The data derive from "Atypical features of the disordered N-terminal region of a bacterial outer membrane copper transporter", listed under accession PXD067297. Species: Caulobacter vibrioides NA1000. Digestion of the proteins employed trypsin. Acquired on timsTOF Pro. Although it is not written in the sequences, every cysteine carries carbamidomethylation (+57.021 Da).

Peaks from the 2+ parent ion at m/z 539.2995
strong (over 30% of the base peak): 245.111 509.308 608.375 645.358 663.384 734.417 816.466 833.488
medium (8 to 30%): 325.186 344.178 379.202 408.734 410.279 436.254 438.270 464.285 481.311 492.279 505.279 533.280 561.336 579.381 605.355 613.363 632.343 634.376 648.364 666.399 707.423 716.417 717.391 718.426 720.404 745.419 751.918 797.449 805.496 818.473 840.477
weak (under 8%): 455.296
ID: GPAPLNLAVPE (moderate, 70%)
Precursor neutral mass: 1076.584 Da
Fragment ions: y2 = 245.11, int PLN = 325.19, y3 = 344.18, b5 = 436.25, int PLNL = 438.27, int PLNLA = 509.31, b6-NH3 = 533.28, int PLNLAV = 608.38, b7 = 663.38, b8-H2O = 716.42, b8-NH3 = 717.39, b8 = 734.42, b9-NH3 = 816.47, b9 = 833.49